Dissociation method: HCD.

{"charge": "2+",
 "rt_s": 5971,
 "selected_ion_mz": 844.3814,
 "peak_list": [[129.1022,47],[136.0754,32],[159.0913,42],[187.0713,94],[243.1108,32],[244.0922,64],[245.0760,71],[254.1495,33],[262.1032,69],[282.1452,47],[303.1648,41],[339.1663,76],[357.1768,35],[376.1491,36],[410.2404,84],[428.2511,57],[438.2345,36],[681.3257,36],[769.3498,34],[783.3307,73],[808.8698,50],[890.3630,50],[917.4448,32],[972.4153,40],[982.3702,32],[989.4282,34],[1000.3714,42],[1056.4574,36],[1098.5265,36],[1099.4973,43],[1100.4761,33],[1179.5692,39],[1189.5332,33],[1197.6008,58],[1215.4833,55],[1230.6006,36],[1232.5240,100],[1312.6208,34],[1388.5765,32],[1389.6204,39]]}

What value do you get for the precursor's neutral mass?
A neutral mass of 1686.748 Da follows from (m/z − 1.00728) × 2.

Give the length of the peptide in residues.
The peptide is 15 residues long.

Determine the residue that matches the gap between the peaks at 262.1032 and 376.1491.
With a residue mass of 114.0429, asparagine (N) matches the gap of 114.0459.

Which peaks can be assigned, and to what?
262.1032 -> y2+; 376.1491 -> y3+; 890.3630 -> y7+; 989.4282 -> y8+; 1232.5240 -> y10+; 187.0713 -> b2+; 357.1768 -> b4+; 1098.5265 -> b10+; 1197.6008 -> b11+; 1312.6208 -> b12+; 244.0922 -> y2-H2O+; 245.0760 -> y2-NH3+; 972.4153 -> y8-NH3+; 1100.4761 -> y9-H2O+; 1215.4833 -> y10-NH3+; 282.1452 -> b3-H2O+; 339.1663 -> b4-H2O+; 438.2345 -> b5-H2O+; 681.3257 -> b7-H2O+; 917.4448 -> b9-H2O+; 1179.5692 -> b11-H2O+; 769.3498 -> b14-NH3++; 243.1108 -> internal NQ; 136.0754 -> Y immonium

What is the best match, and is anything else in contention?
1. EGLGVNEVHYVDNQD (0.99)

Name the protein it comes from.
Unconventional myosin-VI (MYO6, Q9UM54), residues 499 to 513.

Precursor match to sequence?
Calculated m/z 844.3815 implies an error of -0.2 ppm.